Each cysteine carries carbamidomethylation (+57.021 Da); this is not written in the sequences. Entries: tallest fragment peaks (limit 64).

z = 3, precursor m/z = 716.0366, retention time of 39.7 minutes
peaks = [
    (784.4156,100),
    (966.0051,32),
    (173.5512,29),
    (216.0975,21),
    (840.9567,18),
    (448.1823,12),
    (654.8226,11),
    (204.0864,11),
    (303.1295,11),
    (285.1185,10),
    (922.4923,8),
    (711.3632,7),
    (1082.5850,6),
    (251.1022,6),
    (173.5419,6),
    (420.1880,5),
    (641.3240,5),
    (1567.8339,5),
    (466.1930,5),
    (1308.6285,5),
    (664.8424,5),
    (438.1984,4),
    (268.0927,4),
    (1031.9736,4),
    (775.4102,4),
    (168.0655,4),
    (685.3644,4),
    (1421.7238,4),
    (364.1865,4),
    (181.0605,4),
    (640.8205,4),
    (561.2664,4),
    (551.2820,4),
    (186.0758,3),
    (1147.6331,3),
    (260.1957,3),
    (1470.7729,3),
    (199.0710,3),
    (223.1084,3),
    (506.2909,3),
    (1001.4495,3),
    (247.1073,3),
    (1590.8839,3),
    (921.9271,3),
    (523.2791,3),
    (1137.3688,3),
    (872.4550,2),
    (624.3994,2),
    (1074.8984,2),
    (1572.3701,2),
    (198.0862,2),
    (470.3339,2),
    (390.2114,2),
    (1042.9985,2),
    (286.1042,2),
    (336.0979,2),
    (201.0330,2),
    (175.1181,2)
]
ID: SQSYIPTSGCRPSTGPPLIK
Estimated confidence: high, 90%
Mods: only the fixed ones; Molecular formula: C93H152N26O30S; Explained intensity: 62%; Bond coverage: 8 of 19; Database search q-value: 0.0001; From protein: Pleckstrin homology domain-containing family A member 2 (Plekha2, Q9ERS5); Residues: 182-201; Protein's organism: Mus musculus; Neutral mass: 2145.088 Da; Residues whose order the peaks leave open: S1-Q2, S8-P16, P17-L18, I19-K20
Peak labels: {"y15²⁺": 784.4156, "y18²⁺": 966.0051, "b2": 216.0975, "y16²⁺": 840.9567, "b4-H2O": 448.1823, "b3": 303.1295, "b3-H2O": 285.1185, "y17²⁺": 922.4923, "internal SY": 251.1022, "y15": 1567.8339, "b4": 466.1930, "a4": 438.1984, "y15-H2O²⁺": 775.4102, "y13²⁺": 685.3644, "internal SYI": 364.1865, "b5-H2O": 561.2664, "y2": 260.1957, "y14": 1470.7729, "b2-NH3": 199.0710, "internal SY-CO": 223.1084, "b2-H2O": 198.0862, "y4": 470.3339, "b3-NH3": 286.1042}

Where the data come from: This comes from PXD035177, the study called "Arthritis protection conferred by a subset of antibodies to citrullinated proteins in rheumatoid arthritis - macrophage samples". The sample derives from Mus musculus. The study tests whether monoclonal anti-citrullinated protein antibodies from rheumatoid arthritis patients are pathogenic or protective in mouse arthritis models. For this dataset, proteins from LPS-stimulated mouse macrophages were immunoprecipitated with biotinylated monoclonal antibodies (E4, the L2 antibody and the E4 mutant) to compare which proteins each antibody binds. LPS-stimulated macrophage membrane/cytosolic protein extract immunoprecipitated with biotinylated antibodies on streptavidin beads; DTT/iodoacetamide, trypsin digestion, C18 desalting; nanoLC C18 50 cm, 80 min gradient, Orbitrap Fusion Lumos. The proteins underwent trypsin digestion. Recorded with HCD fragmentation (instrument: Orbitrap Fusion Lumos).